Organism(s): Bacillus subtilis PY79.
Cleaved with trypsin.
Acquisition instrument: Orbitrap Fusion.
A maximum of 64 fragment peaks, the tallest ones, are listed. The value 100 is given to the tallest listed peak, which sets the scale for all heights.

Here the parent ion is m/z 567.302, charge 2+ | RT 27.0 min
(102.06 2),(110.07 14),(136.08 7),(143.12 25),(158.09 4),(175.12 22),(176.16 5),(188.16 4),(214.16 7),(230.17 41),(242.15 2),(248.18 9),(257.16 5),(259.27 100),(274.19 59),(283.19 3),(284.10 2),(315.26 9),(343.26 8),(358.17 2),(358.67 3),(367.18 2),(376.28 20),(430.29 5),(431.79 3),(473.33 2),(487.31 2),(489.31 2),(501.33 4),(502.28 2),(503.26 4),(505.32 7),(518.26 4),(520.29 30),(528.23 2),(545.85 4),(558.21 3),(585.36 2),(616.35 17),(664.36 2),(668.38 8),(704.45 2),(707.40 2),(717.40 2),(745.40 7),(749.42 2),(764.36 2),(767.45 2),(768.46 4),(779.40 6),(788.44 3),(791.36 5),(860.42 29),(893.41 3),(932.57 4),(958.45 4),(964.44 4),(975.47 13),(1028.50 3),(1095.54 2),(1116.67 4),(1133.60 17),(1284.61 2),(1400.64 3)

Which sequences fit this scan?
[TMT6plex]-ISADEDVR (0.99)

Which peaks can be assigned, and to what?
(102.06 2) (imm E),(110.07 14) (unknown),(136.08 7) (unknown),(143.12 25) (unknown),(158.09 4) (y1-NH3),(175.12 22) (y1),(176.16 5) (unknown),(188.16 4) (unknown),(214.16 7) (unknown),(230.17 41) (tag ion),(242.15 2) (unknown),(248.18 9) (unknown),(257.16 5) (y2-NH3),(259.27 100) (unknown),(274.19 59) (y2),(283.19 3) (unknown),(284.10 2) (unknown),(315.26 9) (a1),(343.26 8) (b1),(358.17 2) (unknown),(358.67 3) (unknown),(367.18 2) (unknown),(376.28 20) (unknown),(430.29 5) (b2),(431.79 3) (unknown),(473.33 2) (a3),(487.31 2) (unknown),(489.31 2) (unknown),(501.33 4) (b3),(502.28 2) (unknown),(503.26 4) (unknown),(505.32 7) (unknown),(518.26 4) (y4),(520.29 30) (unknown),(528.23 2) (unknown),(545.85 4) (unknown),(558.21 3) (unknown),(585.36 2) (unknown),(616.35 17) (b4),(664.36 2) (unknown),(668.38 8) (unknown),(704.45 2) (unknown),(707.40 2) (unknown),(717.40 2) (a5),(745.40 7) (b5),(749.42 2) (unknown),(764.36 2) (unknown),(767.45 2) (unknown),(768.46 4) (unknown),(779.40 6) (unknown),(788.44 3) (unknown),(791.36 5) (y7),(860.42 29) (b6),(893.41 3) (unknown),(932.57 4) (unknown),(958.45 4) (unknown),(964.44 4) (unknown),(975.47 13) (unknown),(1028.50 3) (unknown),(1095.54 2) (unknown),(1116.67 4) (unknown),(1133.60 17) (p),(1284.61 2) (unknown),(1400.64 3) (unknown)

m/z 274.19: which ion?
Peak at m/z 274.19, assigned y2: the last 2 residues (VR), charge 1+.

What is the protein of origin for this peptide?
Ribonucleoside-diphosphate reductase NrdEB subunit alpha (nrdEB, O31875), residues 266 to 273; the same sequence is also encoded elsewhere (other genes: 3).

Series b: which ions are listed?
b1, b2, b3, b4, b5 and b6.

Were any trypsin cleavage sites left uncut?
There are none.